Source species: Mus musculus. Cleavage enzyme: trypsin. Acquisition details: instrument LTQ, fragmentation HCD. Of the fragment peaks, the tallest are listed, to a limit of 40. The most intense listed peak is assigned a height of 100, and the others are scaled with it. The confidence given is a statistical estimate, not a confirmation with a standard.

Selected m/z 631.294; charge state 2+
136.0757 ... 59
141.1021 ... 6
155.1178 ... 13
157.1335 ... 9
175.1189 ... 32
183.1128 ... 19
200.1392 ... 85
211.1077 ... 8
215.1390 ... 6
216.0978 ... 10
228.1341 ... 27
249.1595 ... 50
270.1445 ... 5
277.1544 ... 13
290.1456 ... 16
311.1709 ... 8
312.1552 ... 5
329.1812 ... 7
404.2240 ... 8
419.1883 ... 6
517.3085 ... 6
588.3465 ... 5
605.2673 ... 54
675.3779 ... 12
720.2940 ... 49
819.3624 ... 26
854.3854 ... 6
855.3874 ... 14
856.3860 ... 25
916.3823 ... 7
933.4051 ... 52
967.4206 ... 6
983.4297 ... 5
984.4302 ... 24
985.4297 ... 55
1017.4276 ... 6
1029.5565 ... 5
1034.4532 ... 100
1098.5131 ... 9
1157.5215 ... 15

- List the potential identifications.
  NLTNVDWEDR
Estimated probability: 99%

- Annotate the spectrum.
  175.1189 is y1 | 200.1392 is a2 | 211.1077 is b2-NH3 | 215.1390 is int(LT) | 216.0978 is int(TN) | 228.1341 is b2 | 290.1456 is y2 | 311.1709 is b3-H2O | 312.1552 is b3-NH3 | 329.1812 is b3 | 419.1883 is y3 | 605.2673 is y4 | 720.2940 is y5 | 819.3624 is y6 | 916.3823 is y7-NH3 | 933.4051 is y7 | 1017.4276 is y8-NH3 | 1034.4532 is y8

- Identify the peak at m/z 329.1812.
  That's b3 at m/z 329.1812, in other words the first 3 residues (NLT), charge 1+.